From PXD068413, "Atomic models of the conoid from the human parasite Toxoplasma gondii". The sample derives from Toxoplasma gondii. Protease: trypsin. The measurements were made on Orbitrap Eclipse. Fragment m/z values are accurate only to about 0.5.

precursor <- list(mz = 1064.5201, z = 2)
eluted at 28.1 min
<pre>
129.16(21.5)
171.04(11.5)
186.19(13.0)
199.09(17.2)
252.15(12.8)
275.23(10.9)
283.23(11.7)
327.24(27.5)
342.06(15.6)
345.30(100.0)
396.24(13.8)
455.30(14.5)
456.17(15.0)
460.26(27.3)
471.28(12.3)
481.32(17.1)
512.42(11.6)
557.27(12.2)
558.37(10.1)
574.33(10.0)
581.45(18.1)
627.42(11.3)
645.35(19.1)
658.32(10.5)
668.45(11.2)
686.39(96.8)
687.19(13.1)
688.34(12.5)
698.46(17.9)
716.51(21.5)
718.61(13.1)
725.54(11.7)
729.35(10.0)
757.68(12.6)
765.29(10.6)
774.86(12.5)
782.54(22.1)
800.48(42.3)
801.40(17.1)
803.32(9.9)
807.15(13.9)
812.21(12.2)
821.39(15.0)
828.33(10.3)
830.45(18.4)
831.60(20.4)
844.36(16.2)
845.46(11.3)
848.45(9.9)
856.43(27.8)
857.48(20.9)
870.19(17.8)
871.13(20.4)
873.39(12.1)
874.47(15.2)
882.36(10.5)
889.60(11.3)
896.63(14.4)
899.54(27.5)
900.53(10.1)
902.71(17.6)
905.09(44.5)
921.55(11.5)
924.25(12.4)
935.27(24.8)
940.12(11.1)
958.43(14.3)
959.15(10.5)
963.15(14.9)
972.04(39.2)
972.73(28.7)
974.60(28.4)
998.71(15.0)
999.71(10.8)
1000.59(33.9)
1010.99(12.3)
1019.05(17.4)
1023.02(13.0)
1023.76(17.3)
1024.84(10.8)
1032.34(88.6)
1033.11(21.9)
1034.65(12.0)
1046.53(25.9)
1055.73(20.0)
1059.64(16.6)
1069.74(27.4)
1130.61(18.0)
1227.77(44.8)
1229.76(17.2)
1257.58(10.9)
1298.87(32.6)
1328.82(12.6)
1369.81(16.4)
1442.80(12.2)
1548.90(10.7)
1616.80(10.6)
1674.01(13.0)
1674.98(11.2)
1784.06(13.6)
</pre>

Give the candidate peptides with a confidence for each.
GKPTAGSC[Carbamidomethyl]AAGTAVVNPEDPTK
Posterior probability: 0.99
Other contenders: none

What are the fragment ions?
y1-H2O (129.16) | b2 (186.19) | b3 (283.23) | y3-H2O (327.24) | y3 (345.30) | b5 (455.30) | y4 (460.26) | b6 (512.42) | b7-H2O (581.45) | y6-H2O (668.45) | y6 (686.39) | y7 (800.48) | y7 M+1 (801.40) | b9 (830.45) | y8 (899.54) | y8 M+1 (900.53) | b11 (958.43) | y20++ (972.04) | y9 (998.71) | y9 M+1 (999.71) | prec-H2O++ (1055.73) | b12 (1059.64) | y10 (1069.74) | b13 (1130.61) | y12 (1227.77) | b14 (1229.76) | y13 (1298.87) | b15 (1328.82) | y14 (1369.81) | b16 (1442.80) | y16 (1616.80) | y17 (1674.01) | y17 M+1 (1674.98) | b19 (1784.06)

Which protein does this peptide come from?
Uncharacterized protein (TGME49_263080, A0A125YLI0), residues 32 to 53.

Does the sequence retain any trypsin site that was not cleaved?
No missed sites.

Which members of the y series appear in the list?
y3, y4, y6, y7, y8, y9, y10, y12, y13, y14, y16, y17 and y20.